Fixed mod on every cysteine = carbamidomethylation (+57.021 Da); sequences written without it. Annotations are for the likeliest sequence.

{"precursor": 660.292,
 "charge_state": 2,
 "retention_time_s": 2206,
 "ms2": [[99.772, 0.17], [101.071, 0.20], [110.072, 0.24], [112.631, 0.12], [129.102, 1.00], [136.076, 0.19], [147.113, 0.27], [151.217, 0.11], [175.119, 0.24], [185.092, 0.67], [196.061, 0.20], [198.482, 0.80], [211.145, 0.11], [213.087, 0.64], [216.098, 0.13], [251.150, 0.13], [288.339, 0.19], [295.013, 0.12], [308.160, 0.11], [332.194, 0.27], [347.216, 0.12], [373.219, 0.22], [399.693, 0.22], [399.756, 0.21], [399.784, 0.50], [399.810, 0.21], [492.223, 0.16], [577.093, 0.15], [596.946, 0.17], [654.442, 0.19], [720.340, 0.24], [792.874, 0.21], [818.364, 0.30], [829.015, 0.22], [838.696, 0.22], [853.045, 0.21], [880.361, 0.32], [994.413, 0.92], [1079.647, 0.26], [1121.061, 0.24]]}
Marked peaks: y1 (147.113) | y3 (332.194) | y6 (720.340) | y7 (880.361) | y8 (994.413) | b2 (213.087) | y1-18 (129.102) | b3-18 (308.160) | a2 (185.092)
Possible identities:
* DPLNCCLDNAK - 99%
Elemental formula: C52H86N16O20S2
Protein match: Uncharacterized protein (A0AA82N108)
Species: Schistosoma mansoni
Measured neutral mass: 1318.569 Da

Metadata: Material from Schistosoma mansoni was analysed. Experimental condition: material: esophageal fragment; time: adult, 45 days after mouse infection. Protease used: trypsin.